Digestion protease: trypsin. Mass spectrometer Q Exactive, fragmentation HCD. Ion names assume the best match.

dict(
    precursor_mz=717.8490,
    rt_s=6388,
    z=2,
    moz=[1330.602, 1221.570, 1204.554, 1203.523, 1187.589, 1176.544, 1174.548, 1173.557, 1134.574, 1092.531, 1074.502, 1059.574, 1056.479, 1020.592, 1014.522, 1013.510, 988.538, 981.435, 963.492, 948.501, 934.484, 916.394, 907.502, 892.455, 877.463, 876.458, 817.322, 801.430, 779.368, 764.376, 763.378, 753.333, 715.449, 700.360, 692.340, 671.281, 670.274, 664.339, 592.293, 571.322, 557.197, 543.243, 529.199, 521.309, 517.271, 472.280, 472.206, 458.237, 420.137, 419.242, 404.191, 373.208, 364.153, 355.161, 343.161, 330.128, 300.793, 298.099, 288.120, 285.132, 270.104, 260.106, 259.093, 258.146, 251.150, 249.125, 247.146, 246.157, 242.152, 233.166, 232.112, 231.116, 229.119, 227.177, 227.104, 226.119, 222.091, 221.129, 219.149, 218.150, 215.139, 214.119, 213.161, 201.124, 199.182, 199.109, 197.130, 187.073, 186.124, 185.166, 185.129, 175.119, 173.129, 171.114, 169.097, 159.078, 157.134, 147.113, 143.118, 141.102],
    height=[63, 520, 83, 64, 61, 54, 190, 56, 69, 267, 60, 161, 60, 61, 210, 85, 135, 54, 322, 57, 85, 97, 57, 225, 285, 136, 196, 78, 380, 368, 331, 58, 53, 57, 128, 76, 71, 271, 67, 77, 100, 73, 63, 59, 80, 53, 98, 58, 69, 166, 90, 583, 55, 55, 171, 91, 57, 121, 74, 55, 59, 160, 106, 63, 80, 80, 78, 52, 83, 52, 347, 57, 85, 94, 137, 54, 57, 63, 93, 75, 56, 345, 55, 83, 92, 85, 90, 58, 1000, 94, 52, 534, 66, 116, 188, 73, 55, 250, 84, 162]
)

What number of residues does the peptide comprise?
It contains 12 residues.

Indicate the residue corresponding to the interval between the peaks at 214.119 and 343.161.
The gap is 129.042, which matches glutamate (E), residue mass 129.043.

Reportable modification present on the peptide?
Yes, it is modified: deamidation on N7.

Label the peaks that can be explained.
175.119: y1 +R | 404.191: y3 +ND | 517.271: y4 +I | 664.339: y5 +F | 779.368: y6 +N(+0.98) | 892.455: y7 +I | 963.492: y8 +A | 1092.531: y9 +E | 1221.570: y10 +E | 214.119: b2 +NV | 343.161: b3 +E | 472.206: b4 +E | 543.243: b5 +A | 1204.554: y10-17 | 753.333: b7-18 | 186.124: a2 | 330.128: internal-EEA

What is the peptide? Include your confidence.
NVEEAIN(+0.98)FINDR, 99%

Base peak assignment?
m/z 186.124 represents a2, namely the first 2 residues (NV), charge 1+, minus CO.